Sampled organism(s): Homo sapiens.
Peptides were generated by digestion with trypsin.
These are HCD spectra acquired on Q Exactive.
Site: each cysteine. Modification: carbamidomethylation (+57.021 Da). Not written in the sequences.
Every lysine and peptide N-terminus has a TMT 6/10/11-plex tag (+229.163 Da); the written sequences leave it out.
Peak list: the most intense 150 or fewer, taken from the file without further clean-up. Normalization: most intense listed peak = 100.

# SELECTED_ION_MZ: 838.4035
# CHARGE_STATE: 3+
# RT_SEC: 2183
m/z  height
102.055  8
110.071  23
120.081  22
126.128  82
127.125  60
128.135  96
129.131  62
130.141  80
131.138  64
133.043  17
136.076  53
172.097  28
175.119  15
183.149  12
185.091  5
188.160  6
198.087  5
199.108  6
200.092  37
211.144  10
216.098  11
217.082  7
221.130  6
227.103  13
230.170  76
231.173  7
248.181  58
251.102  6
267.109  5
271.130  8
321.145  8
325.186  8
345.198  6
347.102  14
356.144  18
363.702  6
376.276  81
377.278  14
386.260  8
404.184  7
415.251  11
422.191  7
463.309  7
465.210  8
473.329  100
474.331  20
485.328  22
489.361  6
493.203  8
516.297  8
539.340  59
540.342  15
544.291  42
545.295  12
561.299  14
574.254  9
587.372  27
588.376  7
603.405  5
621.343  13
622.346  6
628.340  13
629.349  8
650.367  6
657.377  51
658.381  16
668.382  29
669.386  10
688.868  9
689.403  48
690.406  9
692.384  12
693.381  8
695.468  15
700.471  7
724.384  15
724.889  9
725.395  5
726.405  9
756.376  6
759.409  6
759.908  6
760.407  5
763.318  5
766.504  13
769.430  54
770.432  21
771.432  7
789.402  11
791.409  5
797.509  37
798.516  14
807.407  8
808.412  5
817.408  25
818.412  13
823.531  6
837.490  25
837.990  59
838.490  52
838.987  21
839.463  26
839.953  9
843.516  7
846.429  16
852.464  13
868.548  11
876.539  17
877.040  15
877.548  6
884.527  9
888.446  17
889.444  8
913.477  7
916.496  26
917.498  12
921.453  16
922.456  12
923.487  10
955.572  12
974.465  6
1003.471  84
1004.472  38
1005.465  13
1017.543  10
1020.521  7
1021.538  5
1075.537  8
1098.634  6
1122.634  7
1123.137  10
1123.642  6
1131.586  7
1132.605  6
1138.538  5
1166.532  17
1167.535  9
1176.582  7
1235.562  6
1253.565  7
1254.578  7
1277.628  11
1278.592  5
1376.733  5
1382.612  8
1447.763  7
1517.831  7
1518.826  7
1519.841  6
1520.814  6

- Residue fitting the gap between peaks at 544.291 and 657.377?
  The residue matching the gap of 113.086 is leucine or isoleucine (L/I), residue mass 113.084.

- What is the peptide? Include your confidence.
  1) GQELCADYSENTFTEYK, very high

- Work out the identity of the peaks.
  102.055 E immonium, 120.081 F immonium, 126.128 reporter ion, 127.125 reporter ion, 128.135 reporter ion, 129.131 reporter ion, 130.141 reporter ion, 131.138 reporter ion, 133.043 C(cam) immonium, 136.076 Y immonium, 230.170 tag ion, 231.173 tag ion 13C, 347.102 internal CAD, 376.276 y1, 377.278 y1 13C, 415.251 b2, 516.297 a3, 539.340 y2, 540.342 y2 13C, 544.291 b3, 545.295 b3 13C, 650.367 y3-H2O, 657.377 b4, 658.381 b4 13C, 668.382 y3, 669.386 y3 13C, 769.430 y4, 770.432 y4 13C, 771.432 y4 13C2, 817.408 b5, 818.412 b5 13C, 888.446 b6, 889.444 b6 13C, 916.496 y5, 917.498 y5 13C, 1003.471 b7, 1004.472 b7 13C, 1017.543 y6, 1131.586 y7, 1138.538 a8, 1166.532 b8, 1167.535 b8 13C, 1235.562 b9-H2O, 1253.565 b9, 1254.578 b9 13C, 1382.612 b10

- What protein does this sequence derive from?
  Vitamin D-binding protein (GC, P02774), residues 403 to 419; it is shared, with other genes numbering 1.